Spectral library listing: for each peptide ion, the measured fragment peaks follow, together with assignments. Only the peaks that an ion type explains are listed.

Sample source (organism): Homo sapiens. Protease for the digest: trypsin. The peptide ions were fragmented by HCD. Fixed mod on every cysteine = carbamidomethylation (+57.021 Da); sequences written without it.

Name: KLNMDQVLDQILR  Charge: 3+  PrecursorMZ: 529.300
101.072: 0.201 imm. Q
104.053: 0.090 imm. M
158.092: 0.178 y1-NH3+
175.119: 0.697 y1+
271.175: 0.119 y2-NH3+
288.203: 0.250 y2+
357.177: 0.191 int LDQ
401.284: 0.185 y3+
487.268: 0.147 b4+
489.174: 0.058 int NMDQ
512.320: 0.142 y4-NH3+
602.294: 0.224 b5+
627.346: 0.122 y5-NH3+
644.371: 1.000 y5+
712.342: 0.115 b6-H2O+
713.328: 0.180 b6-NH3+
730.348: 0.354 b6+
757.455: 0.675 y6+
829.430: 0.301 b7+
How sure: 90%

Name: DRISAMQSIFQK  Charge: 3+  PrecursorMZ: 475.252
101.071: 0.187 imm. Q
104.053: 0.464 imm. M
120.081: 0.364 imm. F
129.102: 0.114 y1-H2O+
130.086: 0.064 y1-NH3+
147.113: 0.120 y1+
173.129: 0.099 int IS-CO
201.124: 0.051 int IS
255.110: 0.045 b2-NH3+
257.161: 0.094 y2-H2O+
258.145: 0.173 y2-NH3+
260.107: 0.019 int MQ
272.135: 0.039 b2+
275.172: 0.102 y2+
276.135: 0.176 int FQ
348.193: 0.019 int SIF
357.225: 0.019 a3+
366.707: 0.053 y6-H2O++
385.220: 0.018 b3+
405.215: 0.017 y3-NH3+
422.240: 0.322 y3+
436.208: 0.021 b8-H2O++
444.257: 0.035 a4+
454.242: 0.073 b4-H2O+
472.251: 0.111 b4+
515.294: 0.395 a5+
525.280: 0.020 b5-H2O+
535.324: 0.123 y4+
543.289: 1.000 b5+
622.356: 0.351 y5+
646.334: 0.206 a6+
674.329: 0.471 b6+
732.404: 0.056 y6-H2O+
733.389: 0.219 y6-NH3+
750.416: 0.092 y6+
774.394: 0.020 a7+
802.384: 0.074 b7+
861.422: 0.021 a8+
871.407: 0.044 b8-H2O+
889.420: 0.048 b8+
How sure: 99%

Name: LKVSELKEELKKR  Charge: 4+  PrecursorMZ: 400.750
102.056: 0.186 imm. E
159.113: 0.089 int VS-CO
175.119: 0.640 y1+
187.108: 0.069 int VS
189.087: 0.099 int SE-CO
199.073: 0.077 int SE-H2O
217.083: 0.186 int SE
242.186: 0.195 b2+
272.700: 0.176 y4++
298.140: 0.055 int VSE-H2O
303.214: 0.290 y2+
316.153: 0.072 int VSE
328.218: 0.061 y5-H2O++
348.557: 0.130 y8+++
392.738: 0.102 y6-H2O++
420.583: 0.079 y10+++
431.309: 0.228 y3+
453.607: 0.060 y11+++
453.938: 0.067 y11+++ M+1
457.278: 0.085 y7-NH3++
465.792: 0.342 y7++
496.305: 0.085 y12+++
522.334: 0.247 y8++
544.393: 0.179 y4+
557.333: 0.058 b5+
577.849: 0.097 y9-H2O++
586.854: 0.089 y9++
630.370: 1.000 y10++
673.436: 0.257 y5+
679.902: 0.282 y11++
802.478: 0.472 y6+
930.578: 0.167 y7+
1043.667: 0.057 y8+
How sure: 99%